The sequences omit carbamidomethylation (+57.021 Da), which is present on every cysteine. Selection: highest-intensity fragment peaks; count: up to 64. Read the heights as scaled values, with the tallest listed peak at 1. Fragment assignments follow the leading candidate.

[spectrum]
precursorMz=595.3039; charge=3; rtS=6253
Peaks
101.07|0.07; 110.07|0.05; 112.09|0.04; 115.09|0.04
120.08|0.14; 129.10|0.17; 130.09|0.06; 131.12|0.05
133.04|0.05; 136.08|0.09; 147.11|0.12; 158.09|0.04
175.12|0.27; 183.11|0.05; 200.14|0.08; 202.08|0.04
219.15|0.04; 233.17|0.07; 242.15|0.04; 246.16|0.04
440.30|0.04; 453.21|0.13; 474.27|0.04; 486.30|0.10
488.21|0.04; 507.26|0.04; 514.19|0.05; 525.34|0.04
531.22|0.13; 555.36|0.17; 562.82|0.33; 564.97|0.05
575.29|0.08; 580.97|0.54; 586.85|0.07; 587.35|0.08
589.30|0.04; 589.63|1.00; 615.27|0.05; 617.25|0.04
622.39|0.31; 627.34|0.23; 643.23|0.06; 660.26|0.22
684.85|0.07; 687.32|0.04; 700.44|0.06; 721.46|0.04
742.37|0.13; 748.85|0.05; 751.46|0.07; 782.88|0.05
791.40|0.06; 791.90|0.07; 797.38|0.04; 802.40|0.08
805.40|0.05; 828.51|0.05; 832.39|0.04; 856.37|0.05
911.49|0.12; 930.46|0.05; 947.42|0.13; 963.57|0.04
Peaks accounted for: 175.12 -> y1 +R, 555.36 -> y5, 562.82 -> y10^2, 627.34 -> y11^2 +E, 684.85 -> y12^2 +D, 742.37 -> y13^2 +D, 531.22 -> b4, 660.26 -> b5 +E, 856.37 -> b7 +PV, 615.27 -> b10^2 +CGR, 748.85 -> b13^2 +PLG, 805.40 -> b14^2 +I, 158.09 -> y1-NH3, 440.30 -> y4-H2O, 751.46 -> y7-NH3, 911.49 -> y8-NH3, 514.19 -> b4-NH3, 643.23 -> b5-NH3, 589.30 -> precursor-H2O^3, 589.63 -> precursor-NH3^3, 112.09 -> imm R-NH3, 133.04 -> imm C(cam)
Top hit: (carb)-TRDDEPVCGRPLGIR
Conf.: 99%
Monoisotopic mass: 1782.8795 Da | Precursor error: +5.8 ppm | Backbone bonds with an ion: 8 of 14 | From protein: Adipocyte plasma membrane-associated protein (APMAP, Q9HDC9) | Protein positions: 142-156 | Organism: Homo sapiens | Residues the ladder does not order: T1-R2, P6-V7, C8-R10, P11-G13
Probable co-eluting peptide: SNSAQLLVEAR/2 at m/z 594.32, with 202.08 -> b2, 246.16 -> y2, 474.27 -> y4, 488.21 -> b5, 587.35 -> y5, 700.44 -> y6

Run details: Material from Homo sapiens was analysed. Digestion was done with trypsin. Fragmentation technique: HCD.